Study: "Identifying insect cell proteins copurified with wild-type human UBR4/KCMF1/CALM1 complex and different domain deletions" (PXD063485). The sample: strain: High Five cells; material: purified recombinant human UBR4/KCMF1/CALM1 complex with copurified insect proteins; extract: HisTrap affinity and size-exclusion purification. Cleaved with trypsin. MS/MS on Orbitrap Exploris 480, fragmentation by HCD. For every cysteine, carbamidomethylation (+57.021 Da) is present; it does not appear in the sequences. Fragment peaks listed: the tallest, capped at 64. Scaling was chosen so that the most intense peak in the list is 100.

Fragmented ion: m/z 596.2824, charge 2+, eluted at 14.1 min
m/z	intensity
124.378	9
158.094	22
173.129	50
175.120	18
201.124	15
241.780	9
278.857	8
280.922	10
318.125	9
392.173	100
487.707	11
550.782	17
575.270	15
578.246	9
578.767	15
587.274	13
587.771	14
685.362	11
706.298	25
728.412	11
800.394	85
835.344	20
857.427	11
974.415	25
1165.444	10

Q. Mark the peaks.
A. y1-NH3 158.094, a2 173.129, y1 175.120, b2 201.124, y2-NH3 318.125, y3 392.173, y8-NH3++ 487.707, precursor-H2O++ 587.274, precursor-NH3++ 587.771, b6 685.362, y6 706.298, b7 800.394, y7 835.344, y8-NH3 974.415

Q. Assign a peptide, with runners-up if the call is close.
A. SLREQADGCR
Confidence: 99%

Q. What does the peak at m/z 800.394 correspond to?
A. That's b7 at m/z 800.394, in other words the first 7 residues (SLREQAD), charge 1+.

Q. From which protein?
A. Spectrin alpha chain isoform X1 (LOC113494614, A0A7E5VKL6), residues 952 to 961.